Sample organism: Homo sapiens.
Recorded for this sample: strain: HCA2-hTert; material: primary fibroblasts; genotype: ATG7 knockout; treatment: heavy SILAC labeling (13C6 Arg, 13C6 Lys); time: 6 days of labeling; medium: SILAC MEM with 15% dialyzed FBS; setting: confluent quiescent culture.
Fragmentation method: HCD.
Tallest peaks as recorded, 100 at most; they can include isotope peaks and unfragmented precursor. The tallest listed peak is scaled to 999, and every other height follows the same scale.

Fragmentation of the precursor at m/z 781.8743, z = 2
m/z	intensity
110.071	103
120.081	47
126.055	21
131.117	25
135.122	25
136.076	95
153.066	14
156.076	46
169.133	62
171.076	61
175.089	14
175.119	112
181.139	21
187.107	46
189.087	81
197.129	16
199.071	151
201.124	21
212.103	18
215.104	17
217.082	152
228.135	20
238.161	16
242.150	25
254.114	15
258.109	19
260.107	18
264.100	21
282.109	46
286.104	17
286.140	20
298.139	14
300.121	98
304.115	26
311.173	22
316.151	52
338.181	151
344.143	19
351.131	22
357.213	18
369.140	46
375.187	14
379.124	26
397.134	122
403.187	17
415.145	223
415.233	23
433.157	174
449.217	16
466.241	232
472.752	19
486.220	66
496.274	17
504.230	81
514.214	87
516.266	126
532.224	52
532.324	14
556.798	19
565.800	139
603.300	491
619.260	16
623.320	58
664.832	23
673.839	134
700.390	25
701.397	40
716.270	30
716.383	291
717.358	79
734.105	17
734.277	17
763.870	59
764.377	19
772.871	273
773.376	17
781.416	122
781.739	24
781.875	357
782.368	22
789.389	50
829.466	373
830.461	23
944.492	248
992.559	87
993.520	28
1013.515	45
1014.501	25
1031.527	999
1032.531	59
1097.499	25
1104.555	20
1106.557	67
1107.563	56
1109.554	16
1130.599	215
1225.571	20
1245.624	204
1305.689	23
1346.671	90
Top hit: ESTDVSDLLHQYR
Probability correct: 99%
Alternative assignments: none
Elemental formula: C66H103N19O25
Theoretical neutral mass: 1561.7372 Da
Matched intensity: 79%
Bonds covered: 12 of 12
Source protein: Proteasome subunit beta type-8 (PSMB8, P28062)
Protein positions: 260-272
Organism: Homo sapiens
Residues the ladder does not order: none
Peaks accounted for: 175.119: y1, 338.181: y2, 466.241: y3, 603.300: y4, 716.383: y5, 829.466: y6, 415.233: y6²⁺, 944.492: y7, 472.752: y7²⁺, 1031.527: y8, 516.266: y8²⁺, 1130.599: y9, 565.800: y9²⁺, 1245.624: y10, 623.320: y10²⁺, 1346.671: y11, 673.839: y11²⁺, 717.358: y12²⁺, 217.082: b2, 433.157: b4, 532.224: b5, 619.260: b6, 734.277: b7, 1097.499: b10, 1225.571: b11, 449.217: y3-NH3, 1013.515: y8-H2O, 1014.501: y8-NH3, 556.798: y9-H2O²⁺, 664.832: y11-H2O²⁺, 199.071: b2-H2O, 300.121: b3-H2O, 415.145: b4-H2O, 514.214: b5-H2O, 716.270: b7-H2O, 189.087: a2, 504.230: a5, 772.871: precursor-H2O²⁺, 781.875: precursor²⁺, 187.107: internal-VS, 215.104: internal-DV, 286.104: internal-STD-H2O, 298.139: internal-TDV-H2O, 304.115: internal-STD, 316.151: internal-TDV, 110.071: Imm-H, 136.076: Imm-Y, 773.376: precursor-H2O²⁺ 13C, 1032.531: y8 13C